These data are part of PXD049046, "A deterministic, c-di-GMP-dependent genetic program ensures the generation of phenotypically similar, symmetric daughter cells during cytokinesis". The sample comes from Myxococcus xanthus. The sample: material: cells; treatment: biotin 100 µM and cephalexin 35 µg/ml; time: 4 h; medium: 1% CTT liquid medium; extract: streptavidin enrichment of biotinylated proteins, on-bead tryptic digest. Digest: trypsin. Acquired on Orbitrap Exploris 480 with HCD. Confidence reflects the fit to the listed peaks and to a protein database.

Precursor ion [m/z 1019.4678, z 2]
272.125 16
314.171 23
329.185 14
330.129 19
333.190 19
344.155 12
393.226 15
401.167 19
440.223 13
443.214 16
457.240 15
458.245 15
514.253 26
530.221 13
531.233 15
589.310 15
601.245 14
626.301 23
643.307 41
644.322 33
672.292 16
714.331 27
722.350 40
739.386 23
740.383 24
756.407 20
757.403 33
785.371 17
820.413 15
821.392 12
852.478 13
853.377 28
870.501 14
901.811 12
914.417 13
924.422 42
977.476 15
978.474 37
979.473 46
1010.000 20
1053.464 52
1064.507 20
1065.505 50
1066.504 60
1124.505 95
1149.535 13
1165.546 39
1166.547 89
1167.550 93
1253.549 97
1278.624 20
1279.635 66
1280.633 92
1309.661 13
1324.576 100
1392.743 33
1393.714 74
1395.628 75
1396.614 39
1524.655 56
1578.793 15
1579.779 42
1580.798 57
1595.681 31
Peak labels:
272.125: int. AEA
314.171: b_3
330.129: int. AEE
393.226: y_3
401.167: int. AEEA
443.214: b_4
514.253: b_5
714.331: b_7
722.350: y_6
785.371: b_8
853.377: y_7
914.417: b_9
924.422: y_8
1053.464: y_9
1124.505: y_10
1253.549: y_11
1324.576: y_12
1395.628: y_13
1524.655: y_14
1595.681: y_15
Interpretation: LAEEAEAAEAEAMAEEAFR, probable
PTMs: none | Molecular formula: C85H132N22O34S | Calculated monoisotopic mass: 2036.8997 Da | Mass error: +10.5 ppm | Intensity explained: 37% | Residues the ladder does not order: L1-E3, A14-E16, A17-R19